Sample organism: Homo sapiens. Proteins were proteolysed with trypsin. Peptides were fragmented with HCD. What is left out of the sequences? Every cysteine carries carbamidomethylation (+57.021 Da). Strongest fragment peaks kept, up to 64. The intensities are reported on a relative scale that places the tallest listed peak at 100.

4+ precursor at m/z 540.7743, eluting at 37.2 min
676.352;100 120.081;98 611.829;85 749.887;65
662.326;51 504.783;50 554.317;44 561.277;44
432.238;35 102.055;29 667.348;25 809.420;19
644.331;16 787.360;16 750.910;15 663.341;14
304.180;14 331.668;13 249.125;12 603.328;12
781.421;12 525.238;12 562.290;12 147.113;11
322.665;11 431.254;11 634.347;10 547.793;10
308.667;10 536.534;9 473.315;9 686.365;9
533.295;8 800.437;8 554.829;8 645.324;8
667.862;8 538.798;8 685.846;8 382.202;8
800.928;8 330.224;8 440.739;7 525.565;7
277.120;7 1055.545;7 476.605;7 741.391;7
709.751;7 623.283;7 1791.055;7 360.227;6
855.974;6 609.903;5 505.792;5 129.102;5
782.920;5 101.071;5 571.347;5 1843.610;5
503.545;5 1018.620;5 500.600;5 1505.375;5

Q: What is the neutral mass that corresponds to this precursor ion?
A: The m/z less the proton mass (1.00728), all multiplied by 4, is 2159.068 Da.

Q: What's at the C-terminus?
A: K, lysine.

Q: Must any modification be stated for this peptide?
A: No, nothing to report.

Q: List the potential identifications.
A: RFQETFEDVFSDRSLRK
How sure: 99%
Lower-ranked matches: none

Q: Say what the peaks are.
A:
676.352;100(y_11^2) 120.081;98(imm F) 611.829;85(y_10^2) 749.887;65(y_12^2)
662.326;51(b_5) 504.783;50(y_8^2) 554.317;44(y_9^2) 561.277;44(b_4)
432.238;35(b_3) 102.055;29(imm E) 667.348;25(y_11-18^2) 809.420;19(unknown)
644.331;16(unknown) 787.360;16(unknown) 750.910;15(unknown) 663.341;14(unknown)
304.180;14(b_2) 331.668;13(b_5^2) 249.125;12(internal-TF) 603.328;12(y_10-17^2)
781.421;12(unknown) 525.238;12(unknown) 562.290;12(unknown) 147.113;11(y_1)
322.665;11(b_5-18^2) 431.254;11(y_7^2) 634.347;10(unknown) 547.793;10(unknown)
308.667;10(unknown) 536.534;9(unknown) 473.315;9(unknown) 686.365;9(unknown)
533.295;8(unknown) 800.437;8(unknown) 554.829;8(unknown) 645.324;8(unknown)
667.862;8(unknown) 538.798;8(unknown) 685.846;8(unknown) 382.202;8(unknown)
800.928;8(unknown) 330.224;8(y_5^2) 440.739;7(unknown) 525.565;7(unknown)
277.120;7(internal-FE) 1055.545;7(unknown) 476.605;7(unknown) 741.391;7(unknown)
709.751;7(unknown) 623.283;7(unknown) 1791.055;7(unknown) 360.227;6(unknown)
855.974;6(unknown) 609.903;5(unknown) 505.792;5(unknown) 129.102;5(y_1-18)
782.920;5(unknown) 101.071;5(imm Q) 571.347;5(unknown) 1843.610;5(unknown)
503.545;5(unknown) 1018.620;5(unknown) 500.600;5(unknown) 1505.375;5(unknown)